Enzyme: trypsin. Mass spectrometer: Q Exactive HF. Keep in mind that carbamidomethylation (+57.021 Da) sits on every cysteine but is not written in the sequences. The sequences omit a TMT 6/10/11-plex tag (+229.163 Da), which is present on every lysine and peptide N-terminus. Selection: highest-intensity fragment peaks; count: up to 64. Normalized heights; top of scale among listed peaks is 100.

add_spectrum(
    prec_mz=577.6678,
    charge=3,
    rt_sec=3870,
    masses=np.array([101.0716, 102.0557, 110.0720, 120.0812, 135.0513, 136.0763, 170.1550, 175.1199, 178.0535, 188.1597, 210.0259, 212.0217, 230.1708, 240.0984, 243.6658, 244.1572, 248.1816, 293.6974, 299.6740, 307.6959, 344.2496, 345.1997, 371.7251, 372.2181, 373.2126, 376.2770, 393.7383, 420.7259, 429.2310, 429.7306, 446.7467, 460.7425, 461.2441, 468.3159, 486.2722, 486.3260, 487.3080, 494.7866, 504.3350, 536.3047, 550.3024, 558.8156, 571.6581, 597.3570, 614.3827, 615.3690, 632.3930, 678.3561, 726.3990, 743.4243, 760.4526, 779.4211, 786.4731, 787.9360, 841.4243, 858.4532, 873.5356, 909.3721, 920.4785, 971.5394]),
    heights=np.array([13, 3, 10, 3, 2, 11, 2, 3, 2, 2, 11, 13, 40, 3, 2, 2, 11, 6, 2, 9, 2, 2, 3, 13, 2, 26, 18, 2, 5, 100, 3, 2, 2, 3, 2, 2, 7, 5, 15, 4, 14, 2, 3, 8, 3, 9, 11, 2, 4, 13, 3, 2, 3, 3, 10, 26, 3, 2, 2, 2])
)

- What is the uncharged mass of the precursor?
  1729.982 Da, calculated as (m/z − 1.00728) × 3.

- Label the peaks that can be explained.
  b5 2+ = 429.73, intact tag = 230.17, y1 = 376.28, b5 = 858.45, y2 = 504.34, b7 2+ = 550.30, imm Q = 101.07, b4 = 743.42, b4 2+ = 372.22, y3 = 632.39, b5-NH3 = 841.42, b3 2+ = 307.70, y3-NH3 = 615.37, b3-NH3 = 597.36, y2-NH3 = 487.31, y6 2+ = 494.79, b4-NH3 = 726.40, parent-H2O 3+ = 571.66, b2-NH3 = 468.32, y4 = 760.45, b3 = 614.38, y5 = 873.54, imm E = 102.06, b9 2+ = 678.36, y2-H2O = 486.33, b6 2+ = 486.27, b6 = 971.54, b5-H2O 2+ = 420.73, y2-NH3 2+ = 244.16

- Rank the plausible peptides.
  RVEEDIQQQK
Estimated confidence: firm, 99%
Other candidates: -

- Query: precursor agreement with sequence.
  From the calculated m/z, 577.6649, an error of +5.0 ppm follows.

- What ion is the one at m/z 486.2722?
  m/z 486.2722 is identified as b6 2+, representing the first 6 residues (RVEEDI), charge 2+.

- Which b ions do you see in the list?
  b3, b4, b5, b6, b7 and b9.

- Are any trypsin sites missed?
  1 found, after R1.